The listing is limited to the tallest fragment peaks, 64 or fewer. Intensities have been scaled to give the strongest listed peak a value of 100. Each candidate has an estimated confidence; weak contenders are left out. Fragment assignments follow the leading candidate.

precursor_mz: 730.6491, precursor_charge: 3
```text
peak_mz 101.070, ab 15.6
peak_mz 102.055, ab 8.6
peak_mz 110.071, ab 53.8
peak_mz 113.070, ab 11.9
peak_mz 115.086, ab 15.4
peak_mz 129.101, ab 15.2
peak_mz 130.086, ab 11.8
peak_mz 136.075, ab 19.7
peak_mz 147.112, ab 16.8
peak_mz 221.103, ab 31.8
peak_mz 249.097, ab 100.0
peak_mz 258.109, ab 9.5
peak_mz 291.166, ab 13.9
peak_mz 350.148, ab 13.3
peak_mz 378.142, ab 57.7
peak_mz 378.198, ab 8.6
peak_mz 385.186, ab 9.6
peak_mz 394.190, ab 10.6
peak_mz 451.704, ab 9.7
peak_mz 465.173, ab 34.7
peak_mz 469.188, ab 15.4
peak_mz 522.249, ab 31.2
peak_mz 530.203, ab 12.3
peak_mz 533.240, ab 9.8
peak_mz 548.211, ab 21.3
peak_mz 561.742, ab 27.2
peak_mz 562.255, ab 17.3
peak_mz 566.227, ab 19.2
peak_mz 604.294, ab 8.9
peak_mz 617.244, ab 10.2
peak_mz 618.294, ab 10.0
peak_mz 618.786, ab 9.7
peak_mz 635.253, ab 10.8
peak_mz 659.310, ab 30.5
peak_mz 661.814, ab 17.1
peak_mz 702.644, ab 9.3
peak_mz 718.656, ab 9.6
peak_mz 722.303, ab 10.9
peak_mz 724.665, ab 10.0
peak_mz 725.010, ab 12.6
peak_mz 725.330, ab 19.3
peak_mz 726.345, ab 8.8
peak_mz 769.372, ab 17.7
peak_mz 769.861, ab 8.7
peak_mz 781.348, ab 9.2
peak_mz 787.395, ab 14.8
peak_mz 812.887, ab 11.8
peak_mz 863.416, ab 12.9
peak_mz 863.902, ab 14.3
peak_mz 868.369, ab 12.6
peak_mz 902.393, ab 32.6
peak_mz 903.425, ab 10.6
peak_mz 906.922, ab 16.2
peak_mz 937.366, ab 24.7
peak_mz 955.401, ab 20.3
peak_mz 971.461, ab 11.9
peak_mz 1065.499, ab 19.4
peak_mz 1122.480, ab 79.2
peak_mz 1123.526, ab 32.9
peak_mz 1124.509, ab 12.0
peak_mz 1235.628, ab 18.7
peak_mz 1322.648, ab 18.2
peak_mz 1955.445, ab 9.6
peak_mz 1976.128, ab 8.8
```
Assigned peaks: y(1)+ +K at 147.11 | y(3)+ +SG at 291.17 | y(4)+ +S at 378.20 | y(6)+ +GS at 522.25 | y(7)+ +H at 659.31 | y(8)++ +Q at 394.19 | y(9)+ +D at 902.39 | y(9)++ at 451.70 | y(10)++ +Y at 533.24 | y(11)+ +G at 1122.48 | y(11)++ at 561.74 | y(12)++ +L at 618.29 | y(13)++ +S at 661.81 | b(2)+ +(-17.03)-QH at 249.10 | b(3)+ +E at 378.14 | b(4)+ +S at 465.17 | b(5)+ +T at 566.23 | y(1)-H2O+ at 129.10 | y(1)-NH3+ at 130.09 | y(8)-H2O+ at 769.37 | y(8)-H2O++ at 385.19 | b(5)-H2O+ at 548.21 | b(6)-H2O+ at 635.25 | b(9)-H2O+ at 937.37 | b(9)-H2O++ at 469.19 | a(2)+ at 221.10 | a(3)+ at 350.15 | imm. Q at 101.07 | imm. E at 102.06 | imm. H at 110.07 | imm. Y at 136.08
What it could be:
1) (-17.03)-QHESTSSQSLGYDQHGSSSGK (confidence 0.99)
Modified residues: cyclisation to pyroglutamate on the N-terminus | Chemical formula: C88H132N28O38 | Error: -0.1 ppm | From protein: Filaggrin-2 (FLG2, Q5D862) | Observed mass: 2188.925 Da | Order not fixed by the main ion series: Q1-H2, S6-Q8, G16-S17, S19-G20

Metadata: In terms of species, the sample is from Homo sapiens. The experiment used HCD for fragmentation.